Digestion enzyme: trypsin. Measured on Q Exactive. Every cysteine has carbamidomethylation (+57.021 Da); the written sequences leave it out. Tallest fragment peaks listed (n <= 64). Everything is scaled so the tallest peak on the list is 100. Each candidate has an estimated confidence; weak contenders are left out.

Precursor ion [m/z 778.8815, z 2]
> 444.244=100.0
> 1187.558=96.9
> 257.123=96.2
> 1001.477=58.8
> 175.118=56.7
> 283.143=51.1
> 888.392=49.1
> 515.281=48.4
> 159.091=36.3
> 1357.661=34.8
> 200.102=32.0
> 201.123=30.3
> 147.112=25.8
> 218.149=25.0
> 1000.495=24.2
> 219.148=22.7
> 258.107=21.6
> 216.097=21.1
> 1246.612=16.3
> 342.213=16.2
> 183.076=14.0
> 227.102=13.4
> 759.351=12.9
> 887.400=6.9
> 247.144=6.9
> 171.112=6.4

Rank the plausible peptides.
AQGLWLEQ(deam)DAPEAK
Confidence: 0.95

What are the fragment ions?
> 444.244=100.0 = y(4)
> 1187.558=96.9 = y(10)
> 257.123=96.2 = b(3)
> 1001.477=58.8 = y(9)
> 175.118=56.7 = unassigned
> 283.143=51.1 = unassigned
> 888.392=49.1 = y(8)
> 515.281=48.4 = y(5)
> 159.091=36.3 = immonium W
> 1357.661=34.8 = y(12)
> 200.102=32.0 = b(2)
> 201.123=30.3 = y(2)-NH3
> 147.112=25.8 = y(1)
> 218.149=25.0 = y(2)
> 1000.495=24.2 = unassigned
> 219.148=22.7 = unassigned
> 258.107=21.6 = unassigned
> 216.097=21.1 = unassigned
> 1246.612=16.3 = unassigned
> 342.213=16.2 = unassigned
> 183.076=14.0 = b(2)-NH3
> 227.102=13.4 = internal PE
> 759.351=12.9 = y(7)
> 887.400=6.9 = unassigned
> 247.144=6.9 = unassigned
> 171.112=6.4 = internal GL

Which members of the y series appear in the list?
y1, y2, y4, y5, y7, y8, y9, y10 and y12.

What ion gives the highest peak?
m/z 444.244 is labelled y(4), which refers to the last 4 residues (PEAK), charge 1+.